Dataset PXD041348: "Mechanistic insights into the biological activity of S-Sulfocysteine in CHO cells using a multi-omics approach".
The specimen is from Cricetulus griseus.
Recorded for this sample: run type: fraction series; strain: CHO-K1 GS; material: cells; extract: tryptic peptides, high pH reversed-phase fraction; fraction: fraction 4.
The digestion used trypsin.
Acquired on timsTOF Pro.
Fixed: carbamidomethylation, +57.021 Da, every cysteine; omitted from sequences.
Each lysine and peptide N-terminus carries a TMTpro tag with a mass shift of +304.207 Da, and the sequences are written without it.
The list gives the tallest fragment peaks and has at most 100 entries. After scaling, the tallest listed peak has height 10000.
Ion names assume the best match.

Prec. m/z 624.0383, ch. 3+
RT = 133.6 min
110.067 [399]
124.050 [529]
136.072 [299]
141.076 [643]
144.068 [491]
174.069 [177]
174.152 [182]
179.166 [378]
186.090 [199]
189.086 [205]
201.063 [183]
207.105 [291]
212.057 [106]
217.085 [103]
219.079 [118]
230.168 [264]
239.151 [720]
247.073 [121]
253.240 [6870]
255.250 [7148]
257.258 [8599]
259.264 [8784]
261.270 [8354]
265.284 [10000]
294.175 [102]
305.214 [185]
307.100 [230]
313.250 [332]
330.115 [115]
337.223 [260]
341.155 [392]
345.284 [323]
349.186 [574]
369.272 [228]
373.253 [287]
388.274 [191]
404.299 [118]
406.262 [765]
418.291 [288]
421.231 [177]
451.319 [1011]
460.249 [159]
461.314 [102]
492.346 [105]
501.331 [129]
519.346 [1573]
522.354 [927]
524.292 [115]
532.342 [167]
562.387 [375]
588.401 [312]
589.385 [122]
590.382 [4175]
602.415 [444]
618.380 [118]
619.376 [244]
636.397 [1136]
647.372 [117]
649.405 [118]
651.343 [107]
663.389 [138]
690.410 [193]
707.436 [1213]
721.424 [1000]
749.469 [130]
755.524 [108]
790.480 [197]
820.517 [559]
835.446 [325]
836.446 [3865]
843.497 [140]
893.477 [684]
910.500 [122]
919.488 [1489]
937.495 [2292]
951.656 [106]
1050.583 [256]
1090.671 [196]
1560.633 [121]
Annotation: 451.319 [y1 +K], 522.354 [y2 +A], 636.397 [y3 +N], 707.436 [y4 +A], 820.517 [y5 +L], 406.262 [b1 +T], 519.346 [b2 +L], 590.382 [b3 +A], 721.424 [b4 +M], 836.446 [b5 +D], 937.495 [b6 +T], 1050.583 [b7 +I], 619.376 [y3-NH3], 690.410 [y4-NH3], 501.331 [b2-H2O], 919.488 [b6-H2O], 562.387 [a3], 305.214 [cleaved tag]
Likeliest peptide: TLAMDTILANAK, 0.99
Modified residues: only the fixed ones
Chemical formula: C70[13C]14H146N16[15N]4O24S
Calculated mass: 1869.0891 Da
Precursor mass error: +2.1 ppm
Intensity explained: 25%
Cleavages seen: 11 of 11
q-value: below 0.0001